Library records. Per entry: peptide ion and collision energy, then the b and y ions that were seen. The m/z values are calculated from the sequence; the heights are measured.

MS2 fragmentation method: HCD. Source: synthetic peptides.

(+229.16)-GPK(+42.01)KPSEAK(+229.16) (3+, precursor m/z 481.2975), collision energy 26
-----
341.726; 100 = b4^2
376.276; 7 = y1
380.724; 25 = y5^2
390.252; 5 = b5^2
433.768; 3 = b6^2
447.313; 9 = y2
498.290; 5 = b7^2
533.808; 2 = b8^2
576.355; 5 = y3
663.387; 5 = y4
682.445; 12 = b4
760.440; 49 = y5
-----

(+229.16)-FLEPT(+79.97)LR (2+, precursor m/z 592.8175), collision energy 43
-----
175.119; 99 = y1
288.203; 34 = y2
377.239; 73 = b1
490.323; 61 = b2
619.365; 100 = b3
716.418; 4 = b4
-----

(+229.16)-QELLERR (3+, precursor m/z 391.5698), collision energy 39
-----
166.114; 41 = y2^2
175.119; 92 = y1
230.635; 4 = y3^2
287.177; 5 = y4^2
331.220; 9 = y2
343.719; 26 = y5^2
358.229; 67 = b1
460.263; 9 = y3
487.271; 100 = b2
573.347; 6 = y4
600.355; 25 = b3
686.431; 2 = y5
713.440; 6 = b4
815.473; 2 = y6
842.482; 4 = b5
-----

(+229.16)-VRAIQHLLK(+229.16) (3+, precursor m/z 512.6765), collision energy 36
-----
243.174; 4 = b2^2
278.692; 4 = b3^2
335.234; 4 = b4^2
370.255; 11 = y4^2
376.276; 72 = y1
399.263; 26 = b5^2
467.793; 78 = b6^2
485.340; 2 = b2
489.360; 100 = y2
524.335; 41 = b7^2
580.877; 13 = b8^2
602.444; 48 = y3
669.461; 9 = b4
739.503; 20 = y4
797.519; 26 = b5
867.561; 20 = y5
934.578; 11 = b6
1047.662; 7 = b7
1160.747; 2 = b8
-----

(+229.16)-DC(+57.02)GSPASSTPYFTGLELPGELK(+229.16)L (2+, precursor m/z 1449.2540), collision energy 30
-----
345.197; 17 = b1
489.360; 14 = y2
505.228; 3 = b2
602.444; 16 = y3
649.281; 29 = b4
731.486; 4 = y4
788.508; 4 = y5
817.371; 18 = b6
885.561; 100 = y6
904.403; 16 = b7
991.435; 14 = b8
998.645; 26 = y7
1092.483; 58 = b9
1125.117; 7 = y19^2
1127.687; 13 = y8
1277.159; 4 = y22^2
1297.793; 18 = y10
1352.599; 11 = b11
1383.707; 31 = b22^2
1398.841; 14 = y11
1499.667; 7 = b12
1545.909; 9 = y12
1600.715; 6 = b13
1770.821; 6 = b15
1806.025; 21 = y14
1899.863; 11 = b16
-----

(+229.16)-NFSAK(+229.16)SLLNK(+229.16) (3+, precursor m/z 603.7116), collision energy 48
-----
344.213; 100 = b1
376.276; 83 = y1
402.263; 3 = y5^2
490.319; 54 = y2
491.282; 30 = b2
503.808; 12 = b5^2
547.324; 19 = b6^2
578.314; 39 = b3
580.892; 3 = y6^2
603.403; 34 = y3
603.866; 14 = b7^2
649.351; 19 = b4
659.927; 4 = y8^2
660.408; 5 = b8^2
716.487; 11 = y4
803.519; 19 = y5
1006.609; 4 = b5
1093.641; 3 = b6
-----

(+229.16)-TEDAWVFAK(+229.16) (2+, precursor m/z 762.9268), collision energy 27
-----
331.218; 20 = b1
376.276; 44 = y1
447.313; 35 = y2
460.260; 26 = b2
575.287; 100 = b3
594.381; 54 = y3
646.325; 27 = b4
693.450; 27 = y4
832.404; 18 = b5
879.529; 11 = y5
931.472; 19 = b6
950.566; 34 = y6
1065.593; 6 = y7
1078.541; 7 = b7
1149.578; 5 = b8
1194.636; 4 = y8
-----

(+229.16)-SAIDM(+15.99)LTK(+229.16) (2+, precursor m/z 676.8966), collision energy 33
-----
317.202; 33 = b1
376.276; 39 = y1
388.239; 39 = b2
477.323; 28 = y2
501.323; 33 = b3
590.407; 17 = y3
616.350; 100 = b4
737.443; 17 = y4
852.470; 6 = y5
-----

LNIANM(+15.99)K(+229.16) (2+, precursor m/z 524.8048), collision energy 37
-----
228.134; 100 = b2
341.218; 14 = b3
354.699; 3 = y4^2
376.276; 35 = y1
523.311; 15 = y2
637.354; 25 = y3
708.391; 30 = y4
821.475; 4 = y5
-----

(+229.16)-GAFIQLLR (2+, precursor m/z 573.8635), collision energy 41
-----
175.119; 81 = y1
287.192; 10 = b1
288.203; 8 = y2
358.229; 24 = b2
401.287; 6 = y3
505.297; 100 = b3
529.346; 7 = y4
618.381; 76 = b4
642.430; 7 = y5
746.440; 88 = b5
789.498; 8 = y6
859.524; 21 = b6
860.535; 14 = y7
-----

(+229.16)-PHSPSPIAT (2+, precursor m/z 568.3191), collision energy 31
-----
120.066; 14 = y1
191.103; 11 = y2
324.687; 5 = b4^2
368.203; 77 = b5^2
401.239; 12 = y4
416.729; 28 = b6^2
464.282; 21 = b2
473.271; 53 = b7^2
508.790; 19 = b8^2
551.314; 48 = b3
735.399; 100 = b5
945.536; 18 = b7
-----

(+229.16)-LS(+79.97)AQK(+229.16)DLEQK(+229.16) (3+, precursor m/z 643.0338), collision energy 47
-----
343.254; 85 = b1
376.276; 100 = y1
504.334; 73 = y2
609.877; 5 = y6^2
633.377; 30 = y3
709.424; 4 = y8^2
746.461; 52 = y4
861.488; 22 = y5
-----

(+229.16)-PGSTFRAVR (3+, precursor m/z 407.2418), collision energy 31
-----
175.119; 100 = y1
274.187; 10 = y2
345.224; 38 = y3
384.244; 33 = b2
438.250; 35 = b6^2
447.251; 10 = y8^2
471.276; 43 = b3
473.769; 26 = b7^2
572.324; 44 = b4
719.393; 9 = b5
893.495; 5 = y8
-----

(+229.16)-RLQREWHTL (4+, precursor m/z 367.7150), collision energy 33
-----
132.102; 31 = y1
193.639; 8 = b1^2
233.150; 23 = y2
250.181; 3 = b2^2
261.843; 8 = b4^3
304.857; 34 = b5^3
314.211; 6 = b3^2
366.884; 15 = b6^3
370.208; 2 = y3
392.261; 11 = b4^2
412.570; 100 = b7^3
446.253; 5 = b8^3
456.782; 29 = b5^2
499.355; 3 = b2
549.822; 45 = b6^2
618.352; 8 = b7^2
-----